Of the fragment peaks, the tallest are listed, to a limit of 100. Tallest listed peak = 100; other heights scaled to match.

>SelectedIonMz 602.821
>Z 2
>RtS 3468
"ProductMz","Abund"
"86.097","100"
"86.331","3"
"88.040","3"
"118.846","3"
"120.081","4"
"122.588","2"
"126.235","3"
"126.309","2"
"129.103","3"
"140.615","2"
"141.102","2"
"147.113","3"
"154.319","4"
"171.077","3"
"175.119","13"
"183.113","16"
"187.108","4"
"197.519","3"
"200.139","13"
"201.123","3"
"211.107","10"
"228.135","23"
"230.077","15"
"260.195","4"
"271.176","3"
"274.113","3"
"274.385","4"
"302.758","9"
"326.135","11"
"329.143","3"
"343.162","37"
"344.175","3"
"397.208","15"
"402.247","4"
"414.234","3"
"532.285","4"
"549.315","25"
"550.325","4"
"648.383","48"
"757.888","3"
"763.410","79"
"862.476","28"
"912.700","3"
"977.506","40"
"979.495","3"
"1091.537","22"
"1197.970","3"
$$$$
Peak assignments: 86.10 is Imm-L/I | 763.41 is y6 | 648.38 is y5 | 977.51 is y8 | 343.16 is b3 | 862.48 is y7 | 549.32 is y4 | 228.14 is b2 | 230.08 is int. ND | 175.12 is y1 | 200.14 is a2 | 326.14 is b3-NH3 | 211.11 is b2-NH3 | 120.08 is Imm-F | 532.29 is y4-NH3 | 402.25 is y3 | 329.14 is int. NDV | 271.18 is y2-NH3 | 88.04 is Imm-D
Best match: INDVDVFNLR (secure)
Modifications: none
Calculated monoisotopic mass: 1203.6248 Da
Explained intensity: 77%
Cleavages seen: 7 of 9
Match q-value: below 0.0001
Protein match: PDZ and LIM domain protein Zasp (Zasp52, A1ZA47)
Position in protein: 58-67
Organism: Drosophila melanogaster
Residues the ladder does not order: I1-N2, N8-L9

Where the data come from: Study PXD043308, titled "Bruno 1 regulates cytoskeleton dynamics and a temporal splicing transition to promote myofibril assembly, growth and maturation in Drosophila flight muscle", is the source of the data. The analysed material came from Drosophila melanogaster. Cleavage enzyme: trypsin. How were the spectra acquired? On Q Exactive HF, using HCD.